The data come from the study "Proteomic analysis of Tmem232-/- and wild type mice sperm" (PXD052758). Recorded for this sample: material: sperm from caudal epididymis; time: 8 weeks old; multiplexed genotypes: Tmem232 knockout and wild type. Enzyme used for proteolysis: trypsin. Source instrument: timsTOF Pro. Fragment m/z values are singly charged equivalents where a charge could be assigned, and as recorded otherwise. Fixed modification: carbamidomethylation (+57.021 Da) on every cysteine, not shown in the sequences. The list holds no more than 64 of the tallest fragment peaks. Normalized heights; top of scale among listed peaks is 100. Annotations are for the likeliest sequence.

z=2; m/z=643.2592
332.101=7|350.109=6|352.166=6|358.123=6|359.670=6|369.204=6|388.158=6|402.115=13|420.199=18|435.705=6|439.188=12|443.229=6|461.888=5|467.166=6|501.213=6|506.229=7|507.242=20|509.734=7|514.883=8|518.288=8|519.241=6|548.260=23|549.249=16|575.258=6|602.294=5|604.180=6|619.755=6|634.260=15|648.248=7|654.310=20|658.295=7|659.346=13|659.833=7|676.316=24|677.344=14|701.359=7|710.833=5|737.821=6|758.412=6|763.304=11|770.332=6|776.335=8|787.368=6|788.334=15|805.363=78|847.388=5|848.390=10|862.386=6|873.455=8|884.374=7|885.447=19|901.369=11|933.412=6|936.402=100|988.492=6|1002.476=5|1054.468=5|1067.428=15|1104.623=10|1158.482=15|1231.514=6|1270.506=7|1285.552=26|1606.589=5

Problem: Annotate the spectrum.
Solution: 420.20 -> y3; 548.26 -> y4; 676.32 -> y5; 805.36 -> y6; 936.40 -> y7; 788.33 -> y6-NH3; 332.10 -> b2-H2O; 634.26 -> precursor-H2O^2

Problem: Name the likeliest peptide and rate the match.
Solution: W[Oxidation]M[Oxidation]MEQQMNR
Est. probability: 0.85
Other possibilities: WM[Oxidation]M[Oxidation]EQQMNR (confidence 0.10)
Localization is not certain.

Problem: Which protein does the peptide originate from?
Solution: Dimethylaniline monooxygenase [N-oxide-forming] 2 (Fmo2, Q8K2I3), residues 254 to 262.